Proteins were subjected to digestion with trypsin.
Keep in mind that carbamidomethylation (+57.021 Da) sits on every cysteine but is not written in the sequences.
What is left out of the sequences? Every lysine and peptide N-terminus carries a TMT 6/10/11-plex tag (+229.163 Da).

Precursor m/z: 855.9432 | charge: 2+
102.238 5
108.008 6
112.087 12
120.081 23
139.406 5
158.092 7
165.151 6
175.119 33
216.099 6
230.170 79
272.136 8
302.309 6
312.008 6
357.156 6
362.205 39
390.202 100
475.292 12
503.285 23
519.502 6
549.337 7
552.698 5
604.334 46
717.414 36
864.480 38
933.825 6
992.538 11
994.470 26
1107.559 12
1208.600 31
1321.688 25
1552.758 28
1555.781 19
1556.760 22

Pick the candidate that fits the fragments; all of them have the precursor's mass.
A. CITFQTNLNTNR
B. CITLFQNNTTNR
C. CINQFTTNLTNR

Answer: B, CITLFQNNTTNR. The counts of b and y ions that match are 7 for A, 11 for B and 5 for C.

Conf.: high, 99%
Labelled peaks:
112.087,Imm-R-NH3
120.081,Imm-F
158.092,y(1)-NH3
175.119,y(1)
216.099,int(NT)
230.170,intact tag
272.136,y(2)-NH3
362.205,a(1)
390.202,b(1)
475.292,a(2)
503.285,b(2)
604.334,b(3)
717.414,b(4)
864.480,b(5)
992.538,b(6)
994.470,y(8)
1107.559,y(9)
1208.600,y(10)
1321.688,b(9)